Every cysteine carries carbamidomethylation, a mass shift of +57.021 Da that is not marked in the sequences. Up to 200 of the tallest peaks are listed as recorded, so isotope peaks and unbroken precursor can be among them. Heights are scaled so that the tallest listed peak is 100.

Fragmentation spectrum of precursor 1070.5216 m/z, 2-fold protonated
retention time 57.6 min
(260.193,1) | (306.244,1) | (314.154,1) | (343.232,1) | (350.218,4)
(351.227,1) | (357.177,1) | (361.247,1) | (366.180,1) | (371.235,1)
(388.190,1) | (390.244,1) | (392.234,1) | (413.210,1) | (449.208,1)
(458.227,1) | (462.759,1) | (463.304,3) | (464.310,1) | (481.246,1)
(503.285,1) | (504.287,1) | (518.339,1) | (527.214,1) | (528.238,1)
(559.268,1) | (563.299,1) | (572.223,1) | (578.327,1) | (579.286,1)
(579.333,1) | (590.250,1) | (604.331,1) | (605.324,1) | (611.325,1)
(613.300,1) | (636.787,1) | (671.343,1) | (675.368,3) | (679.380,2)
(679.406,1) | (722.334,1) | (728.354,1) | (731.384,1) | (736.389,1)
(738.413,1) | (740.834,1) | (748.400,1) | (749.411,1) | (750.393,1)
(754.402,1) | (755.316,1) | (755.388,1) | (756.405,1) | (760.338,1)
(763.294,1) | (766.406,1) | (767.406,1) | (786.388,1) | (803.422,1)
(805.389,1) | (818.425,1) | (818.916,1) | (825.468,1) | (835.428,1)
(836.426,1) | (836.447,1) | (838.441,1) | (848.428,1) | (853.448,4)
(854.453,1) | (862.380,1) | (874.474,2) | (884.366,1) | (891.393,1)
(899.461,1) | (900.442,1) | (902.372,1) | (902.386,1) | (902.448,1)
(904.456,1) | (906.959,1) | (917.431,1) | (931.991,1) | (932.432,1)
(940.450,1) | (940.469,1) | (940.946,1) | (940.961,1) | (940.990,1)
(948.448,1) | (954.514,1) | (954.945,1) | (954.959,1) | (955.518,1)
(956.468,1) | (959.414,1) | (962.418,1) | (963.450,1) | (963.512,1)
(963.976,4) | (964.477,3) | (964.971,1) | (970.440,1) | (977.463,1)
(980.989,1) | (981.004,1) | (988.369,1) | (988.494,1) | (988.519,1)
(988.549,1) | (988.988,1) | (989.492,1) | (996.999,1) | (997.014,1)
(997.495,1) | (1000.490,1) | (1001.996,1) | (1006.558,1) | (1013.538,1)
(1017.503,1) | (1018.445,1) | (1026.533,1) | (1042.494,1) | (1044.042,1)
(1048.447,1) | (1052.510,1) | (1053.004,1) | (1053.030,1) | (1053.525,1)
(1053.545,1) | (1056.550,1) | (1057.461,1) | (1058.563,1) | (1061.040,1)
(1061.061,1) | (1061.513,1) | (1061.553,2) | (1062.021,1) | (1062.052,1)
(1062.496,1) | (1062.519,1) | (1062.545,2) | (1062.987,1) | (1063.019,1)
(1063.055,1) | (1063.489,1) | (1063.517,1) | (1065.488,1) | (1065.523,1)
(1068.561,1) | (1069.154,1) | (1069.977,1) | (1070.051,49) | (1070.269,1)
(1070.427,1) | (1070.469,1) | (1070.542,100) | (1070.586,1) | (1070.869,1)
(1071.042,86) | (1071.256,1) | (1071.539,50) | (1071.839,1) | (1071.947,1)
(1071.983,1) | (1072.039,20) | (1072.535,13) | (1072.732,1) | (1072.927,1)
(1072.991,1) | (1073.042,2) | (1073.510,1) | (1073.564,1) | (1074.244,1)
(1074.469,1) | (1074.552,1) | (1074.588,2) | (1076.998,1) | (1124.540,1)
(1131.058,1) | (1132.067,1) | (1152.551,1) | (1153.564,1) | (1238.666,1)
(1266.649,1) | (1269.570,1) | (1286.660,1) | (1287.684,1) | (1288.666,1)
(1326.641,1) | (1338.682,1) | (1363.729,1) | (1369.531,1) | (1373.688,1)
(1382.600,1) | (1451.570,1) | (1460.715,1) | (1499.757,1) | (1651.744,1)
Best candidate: TLEHCNFGLNTVTYETLK, 0.90
Mods: only the fixed ones
Calculated mass: 2139.0307 Da
Mass error: -0.9 ppm
Explained intensity: 3%
Residues the ladder does not order: T1-L2, E3-H4, T11-V12, T13-E15, L17-K18
Peaks accounted for: 260.19 y2; 343.23 y3-H2O; 361.25 y3; 481.25 b4; 528.24 b9-NH3²⁺; 611.33 y11-NH3²⁺; 736.39 y6-H2O; 750.39 y13²⁺; 754.40 y6; 755.32 b6; 836.45 y7-NH3; 884.37 b7-H2O; 902.39 b7; 954.51 y8; 954.95 y16-NH3²⁺; 955.52 y8 isotope; 959.41 b8; 963.45 y16²⁺; 1061.51 prec-H2O²⁺; 1062.02 prec-NH3²⁺; 1062.52 prec-NH3²⁺ isotope; 1063.02 prec-NH3²⁺ 2nd isotope; 1063.52 prec-NH3²⁺ 3rd isotope; 1068.56 y9; 1238.67 y11; 1269.57 b11-H2O

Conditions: Sampled organism(s): Adineta vaga. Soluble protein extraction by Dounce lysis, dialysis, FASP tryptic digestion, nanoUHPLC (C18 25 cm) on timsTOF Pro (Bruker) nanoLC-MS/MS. Recorded for this sample: material: whole animal soluble protein extract. The peptides come from proteins digested with trypsin. Acquisition was done on timsTOF Pro.